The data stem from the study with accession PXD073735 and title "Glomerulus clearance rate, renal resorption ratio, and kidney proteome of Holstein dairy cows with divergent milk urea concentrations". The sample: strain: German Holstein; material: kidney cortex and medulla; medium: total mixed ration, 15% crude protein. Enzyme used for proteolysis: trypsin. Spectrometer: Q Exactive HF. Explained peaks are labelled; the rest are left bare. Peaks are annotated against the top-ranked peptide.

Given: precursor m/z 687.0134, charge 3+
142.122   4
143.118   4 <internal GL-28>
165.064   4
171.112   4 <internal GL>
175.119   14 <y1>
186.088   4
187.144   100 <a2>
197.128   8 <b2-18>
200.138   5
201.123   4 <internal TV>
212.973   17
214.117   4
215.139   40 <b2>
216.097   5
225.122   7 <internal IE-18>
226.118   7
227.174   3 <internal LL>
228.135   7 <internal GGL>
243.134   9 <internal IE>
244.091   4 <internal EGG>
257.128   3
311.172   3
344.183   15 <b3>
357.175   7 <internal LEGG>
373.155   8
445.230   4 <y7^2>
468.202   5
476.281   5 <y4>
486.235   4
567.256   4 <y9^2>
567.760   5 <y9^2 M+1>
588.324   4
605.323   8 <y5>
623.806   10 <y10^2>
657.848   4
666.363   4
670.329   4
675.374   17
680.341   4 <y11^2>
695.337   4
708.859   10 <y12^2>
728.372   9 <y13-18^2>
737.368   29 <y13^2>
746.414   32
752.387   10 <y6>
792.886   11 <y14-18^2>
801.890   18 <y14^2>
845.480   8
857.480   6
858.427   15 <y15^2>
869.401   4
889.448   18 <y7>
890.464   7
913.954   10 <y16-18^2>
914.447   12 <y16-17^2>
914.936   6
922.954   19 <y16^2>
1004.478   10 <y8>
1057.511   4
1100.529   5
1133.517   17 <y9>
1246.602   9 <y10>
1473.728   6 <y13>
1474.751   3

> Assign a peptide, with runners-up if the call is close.
TIELEGGLLEDHFETTVR
Chance of being right: 99%
Could also be: -

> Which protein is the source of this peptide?
Endoplasmic reticulum aminopeptidase 2 (ERAP2, A6QPT7), residues 235 to 252.